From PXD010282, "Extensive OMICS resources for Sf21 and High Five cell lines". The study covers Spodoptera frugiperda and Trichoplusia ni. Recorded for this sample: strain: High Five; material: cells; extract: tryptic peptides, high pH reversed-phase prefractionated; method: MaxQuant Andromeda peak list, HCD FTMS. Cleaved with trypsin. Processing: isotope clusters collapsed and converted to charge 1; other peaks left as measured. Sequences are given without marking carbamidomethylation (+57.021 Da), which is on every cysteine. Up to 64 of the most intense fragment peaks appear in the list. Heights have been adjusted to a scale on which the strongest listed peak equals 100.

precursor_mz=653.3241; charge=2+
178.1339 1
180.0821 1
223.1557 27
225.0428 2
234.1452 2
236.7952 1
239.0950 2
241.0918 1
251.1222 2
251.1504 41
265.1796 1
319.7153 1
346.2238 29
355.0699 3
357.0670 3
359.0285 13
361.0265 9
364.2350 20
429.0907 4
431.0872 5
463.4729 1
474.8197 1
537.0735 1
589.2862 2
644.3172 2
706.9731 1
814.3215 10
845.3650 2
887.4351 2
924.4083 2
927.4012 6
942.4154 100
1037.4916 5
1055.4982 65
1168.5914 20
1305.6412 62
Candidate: HLIPSSQTGESK and a sodium ion in place of a proton (+21.982 Da), position not fixed by the fragments
Certainty: tentative, 40%
Alternative assignments: anything else, tentative, 60%
Neutral mass: 1304.634 Da
Ion assignments:
y9: 942.4154
y10: 1055.4982
prec: 1305.6412
b2: 251.1504
b3-H2O: 346.2238
a2: 223.1557
y11: 1168.5914
b3: 364.2350
y10-H2O: 1037.4916
y8: 845.3650
y9-H2O: 924.4083
prec-H2O²⁺: 644.3172
y2: 234.1452